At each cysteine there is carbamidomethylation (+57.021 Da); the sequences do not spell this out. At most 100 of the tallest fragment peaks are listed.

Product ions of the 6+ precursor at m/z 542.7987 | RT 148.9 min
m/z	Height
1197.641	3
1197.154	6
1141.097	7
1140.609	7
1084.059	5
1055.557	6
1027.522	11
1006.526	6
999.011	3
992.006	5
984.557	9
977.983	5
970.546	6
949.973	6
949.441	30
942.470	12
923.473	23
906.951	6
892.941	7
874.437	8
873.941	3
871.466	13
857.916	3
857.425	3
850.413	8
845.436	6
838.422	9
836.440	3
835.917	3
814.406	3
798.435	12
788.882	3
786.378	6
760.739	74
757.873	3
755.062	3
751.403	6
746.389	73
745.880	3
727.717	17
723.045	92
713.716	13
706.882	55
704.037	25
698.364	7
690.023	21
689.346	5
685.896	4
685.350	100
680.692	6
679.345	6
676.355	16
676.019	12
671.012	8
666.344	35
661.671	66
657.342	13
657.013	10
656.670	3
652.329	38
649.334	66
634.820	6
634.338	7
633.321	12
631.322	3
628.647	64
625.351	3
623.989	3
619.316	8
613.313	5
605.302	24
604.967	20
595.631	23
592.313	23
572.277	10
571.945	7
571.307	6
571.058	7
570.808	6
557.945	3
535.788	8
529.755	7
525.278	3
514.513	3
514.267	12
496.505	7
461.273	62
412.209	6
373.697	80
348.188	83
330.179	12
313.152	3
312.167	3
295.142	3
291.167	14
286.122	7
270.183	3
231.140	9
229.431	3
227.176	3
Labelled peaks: 227.18 = int. IL | 231.14 = y5^2 | 270.18 = b3 | 286.12 = int. PGM | 291.17 = y3 | 330.18 = y4-H2O | 348.19 = y4 | 373.70 = y8^2 | 461.27 = y5 | 592.31 = y6 | 631.32 = y7-H2O | 649.33 = y7 | 661.67 = b18^3 | 685.35 = b19^3 | 723.05 = b20^3 | 746.39 = y8 | 760.74 = b21^3 | 798.44 = b22^3 | 923.47 = b17^2 | 992.01 = b18^2 | 1027.52 = b19^2 | 1084.06 = b20^2 | 1140.61 = b21^2 | 1197.15 = b22^2
ID: VAVNGVHLHYQRVGEGEHAILLLPGMLGSGK - 0.90
Modified residues: none
Chemical formula: C145H235N43O40S
Theoretical neutral mass: 3250.7397 Da
Precursor error: +2.7 ppm
Intensity explained: 53%
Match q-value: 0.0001
Protein match: Serine hydrolase BPHL (Bphl, Q8R164)
Residues: 44-74
Organism: Mus musculus
Observed mass: 3250.749 Da
Order not fixed by the main ion series: V1-V3, N4-E17, S29-K31

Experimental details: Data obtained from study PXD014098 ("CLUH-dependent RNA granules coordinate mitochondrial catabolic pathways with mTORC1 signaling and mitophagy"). The sample derives from Mus musculus. The proteins underwent trypsin digestion. Measured on Q Exactive (HCD).